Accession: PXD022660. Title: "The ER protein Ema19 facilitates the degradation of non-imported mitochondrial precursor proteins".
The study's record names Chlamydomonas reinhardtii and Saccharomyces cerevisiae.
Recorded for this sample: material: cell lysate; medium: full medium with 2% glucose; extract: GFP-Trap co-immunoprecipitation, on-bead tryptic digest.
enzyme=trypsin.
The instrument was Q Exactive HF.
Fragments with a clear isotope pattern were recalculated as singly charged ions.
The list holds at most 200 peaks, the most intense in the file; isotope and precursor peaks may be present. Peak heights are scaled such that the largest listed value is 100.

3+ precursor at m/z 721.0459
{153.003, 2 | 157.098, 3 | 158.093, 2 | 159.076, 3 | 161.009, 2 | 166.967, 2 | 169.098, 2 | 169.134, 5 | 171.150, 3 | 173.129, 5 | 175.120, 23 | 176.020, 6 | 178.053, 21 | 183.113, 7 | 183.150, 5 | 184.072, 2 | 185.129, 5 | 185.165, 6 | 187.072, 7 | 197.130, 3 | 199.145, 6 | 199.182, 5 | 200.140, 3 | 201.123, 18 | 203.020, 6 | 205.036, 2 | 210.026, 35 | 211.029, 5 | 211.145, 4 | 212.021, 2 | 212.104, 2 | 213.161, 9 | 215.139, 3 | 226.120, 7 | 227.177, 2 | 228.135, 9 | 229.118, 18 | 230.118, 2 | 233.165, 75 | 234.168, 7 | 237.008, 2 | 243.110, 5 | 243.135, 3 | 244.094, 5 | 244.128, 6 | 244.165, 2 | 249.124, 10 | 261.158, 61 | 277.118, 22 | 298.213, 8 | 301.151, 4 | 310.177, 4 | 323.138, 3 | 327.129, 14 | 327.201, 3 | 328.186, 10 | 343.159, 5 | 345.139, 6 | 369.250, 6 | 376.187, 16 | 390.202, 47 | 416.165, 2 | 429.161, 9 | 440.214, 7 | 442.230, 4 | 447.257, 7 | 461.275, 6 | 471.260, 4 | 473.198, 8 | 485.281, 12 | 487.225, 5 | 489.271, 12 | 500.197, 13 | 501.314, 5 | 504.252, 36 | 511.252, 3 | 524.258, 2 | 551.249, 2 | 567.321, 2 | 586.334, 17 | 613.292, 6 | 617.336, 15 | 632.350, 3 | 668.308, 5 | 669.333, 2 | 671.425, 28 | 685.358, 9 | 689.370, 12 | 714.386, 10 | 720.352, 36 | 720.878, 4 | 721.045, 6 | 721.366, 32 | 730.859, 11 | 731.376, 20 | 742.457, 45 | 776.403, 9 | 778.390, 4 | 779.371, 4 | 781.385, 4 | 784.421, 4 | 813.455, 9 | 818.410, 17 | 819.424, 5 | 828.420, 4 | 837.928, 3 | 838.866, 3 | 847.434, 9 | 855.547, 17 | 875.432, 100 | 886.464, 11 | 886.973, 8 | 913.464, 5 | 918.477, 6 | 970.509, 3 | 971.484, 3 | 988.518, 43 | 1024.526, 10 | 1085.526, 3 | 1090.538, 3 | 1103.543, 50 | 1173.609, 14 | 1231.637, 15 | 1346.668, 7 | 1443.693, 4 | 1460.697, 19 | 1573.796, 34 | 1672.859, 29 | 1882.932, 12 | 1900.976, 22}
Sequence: IFEVVLNDKDIGSNINQSR
Estimated probability: 99%
Other contenders: none
Modifications: none
Molecular formula: C93H153N27O32
Monoisotopic mass: 2160.1175 Da
Error: -0.8 ppm
Bond coverage: 17 of 18
Protein match: E3 ubiquitin-protein ligase listerin (RKR1, Q04781)
Neutral mass: 2160.116 Da
Explained peaks:
mz,ion
158.093,y1-NH3
171.150,internal-VV-CO
175.120,y1
185.165,internal-VL-CO
199.145,internal-VV
200.140,internal-LN-CO
201.123,internal-EV-CO
213.161,internal-VL
228.135,internal-LN
229.118,internal-EV
233.165,a2
234.168,a2 M+1
243.110,internal-NQ
244.128,internal-DK
249.124,internal-FE-CO
261.158,b2
277.118,internal-FE
310.177,internal-EVV-H2O
327.201,internal-VLN
328.186,internal-EVV
343.159,internal-LND
376.187,internal-FEV
390.202,b3
442.230,internal-VLND
461.275,a4
471.260,b4-H2O
473.198,internal-NDKD
487.225,y4-NH3
489.271,b4
504.252,y4
617.336,y5
721.045,prec³⁺
730.859,y13²⁺
731.376,y6
778.390,y14-H2O²⁺
818.410,y7
828.420,y15-NH3²⁺
875.432,y8
886.464,b16²⁺
886.973,b16²⁺ M+1
913.464,b8-NH3
970.509,y9-H2O
971.484,y9-NH3
988.518,y9
1024.526,y18²⁺
1085.526,y10-H2O
1103.543,y10
1173.609,b10
1231.637,y11
1346.668,y12
1443.693,y13-NH3
1460.697,y13
1573.796,y14
1672.859,y15
1882.932,b17-NH3
1900.976,y17